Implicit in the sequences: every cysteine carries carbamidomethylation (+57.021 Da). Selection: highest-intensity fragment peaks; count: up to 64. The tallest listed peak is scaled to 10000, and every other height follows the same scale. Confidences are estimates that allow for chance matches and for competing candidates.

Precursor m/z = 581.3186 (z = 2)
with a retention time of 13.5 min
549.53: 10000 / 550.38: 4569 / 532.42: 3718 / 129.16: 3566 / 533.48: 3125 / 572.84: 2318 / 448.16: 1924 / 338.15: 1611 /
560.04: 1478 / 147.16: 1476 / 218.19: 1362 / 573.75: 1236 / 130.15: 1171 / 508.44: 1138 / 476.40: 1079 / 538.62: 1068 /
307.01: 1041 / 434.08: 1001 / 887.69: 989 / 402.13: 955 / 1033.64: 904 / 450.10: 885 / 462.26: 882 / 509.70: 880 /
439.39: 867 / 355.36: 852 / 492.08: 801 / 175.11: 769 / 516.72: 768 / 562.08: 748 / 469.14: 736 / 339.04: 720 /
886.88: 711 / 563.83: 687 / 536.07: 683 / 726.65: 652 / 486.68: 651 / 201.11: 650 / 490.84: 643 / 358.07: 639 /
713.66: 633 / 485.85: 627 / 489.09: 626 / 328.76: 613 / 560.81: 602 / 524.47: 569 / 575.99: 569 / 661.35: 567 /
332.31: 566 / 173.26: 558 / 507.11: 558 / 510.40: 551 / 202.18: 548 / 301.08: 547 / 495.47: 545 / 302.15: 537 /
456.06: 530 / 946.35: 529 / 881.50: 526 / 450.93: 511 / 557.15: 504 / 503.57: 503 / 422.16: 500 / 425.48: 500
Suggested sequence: KM[+15.9949]GEQAVALAK
How sure: highly likely, 90%
Chemical formula: C49H88N14O16S
Monoisotopic mass: 1160.6223 Da
Precursor mass error: +0.3 ppm
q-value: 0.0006
Observed mass: 1160.623 Da
Order not fixed by the main ion series: M2-E4, Q5-A6, V7-L9
Annotation:
  147.16 y1
  218.19 y2
  1033.64 y10
  462.26 b4
  661.35 b6
  129.16 y1-H2O
  201.11 y2-NH3
  508.44 b10++ or y10-H2O++

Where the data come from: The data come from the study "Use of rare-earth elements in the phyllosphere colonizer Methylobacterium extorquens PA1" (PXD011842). The biological source of the sample is Methylorubrum extorquens PA1. Sample conditions: strain: PA1; material: bacterial cells. The peptides result from digestion with trypsin. Instrument: Orbitrap Fusion; fragmentation: HCD. The fragment scans are low resolution (about ±0.5 m/z).